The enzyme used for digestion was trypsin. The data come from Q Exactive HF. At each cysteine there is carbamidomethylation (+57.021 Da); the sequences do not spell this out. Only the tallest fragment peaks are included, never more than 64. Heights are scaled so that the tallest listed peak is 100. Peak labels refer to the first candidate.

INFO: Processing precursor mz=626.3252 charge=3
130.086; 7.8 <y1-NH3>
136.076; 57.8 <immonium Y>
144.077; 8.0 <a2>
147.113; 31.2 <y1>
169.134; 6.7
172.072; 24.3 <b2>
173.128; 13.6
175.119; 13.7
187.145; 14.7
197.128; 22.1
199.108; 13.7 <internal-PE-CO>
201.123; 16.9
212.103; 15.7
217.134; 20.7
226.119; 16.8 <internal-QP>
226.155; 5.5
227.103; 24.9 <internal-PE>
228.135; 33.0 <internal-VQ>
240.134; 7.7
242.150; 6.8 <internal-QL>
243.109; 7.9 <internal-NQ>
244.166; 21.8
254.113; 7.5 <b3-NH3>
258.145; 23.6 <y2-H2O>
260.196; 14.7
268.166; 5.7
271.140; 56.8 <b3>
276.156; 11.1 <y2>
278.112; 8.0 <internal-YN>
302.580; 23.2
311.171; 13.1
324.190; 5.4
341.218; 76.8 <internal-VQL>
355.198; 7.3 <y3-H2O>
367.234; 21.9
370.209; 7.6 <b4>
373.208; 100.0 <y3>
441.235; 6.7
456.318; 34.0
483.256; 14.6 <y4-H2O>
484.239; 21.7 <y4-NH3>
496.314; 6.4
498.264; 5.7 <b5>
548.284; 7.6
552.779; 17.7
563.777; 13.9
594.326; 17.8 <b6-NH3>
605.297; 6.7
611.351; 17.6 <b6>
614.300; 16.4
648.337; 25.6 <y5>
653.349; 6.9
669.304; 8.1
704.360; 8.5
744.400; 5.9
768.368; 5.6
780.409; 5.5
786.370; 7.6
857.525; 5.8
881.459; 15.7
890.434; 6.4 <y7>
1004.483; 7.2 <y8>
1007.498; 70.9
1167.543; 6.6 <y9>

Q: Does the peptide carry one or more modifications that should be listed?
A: No reportable modification.

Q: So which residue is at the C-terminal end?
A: Lysine [K].

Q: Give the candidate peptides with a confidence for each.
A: NGVVQLVYNNQFQPEK (near certain, 99%)

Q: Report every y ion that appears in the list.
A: y1, y2, y3, y5, y7, y8 and y9.

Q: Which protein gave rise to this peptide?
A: Peroxiredoxin Q, chloroplastic (KK1_004085, A0A151SSQ1), residues 186 to 201.

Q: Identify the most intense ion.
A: Assignment for m/z 373.208: y3, i.e. the last 3 residues (PEK), charge 1+.

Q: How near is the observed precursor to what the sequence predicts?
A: Theory gives m/z 626.3232; the error is then +3.1 ppm.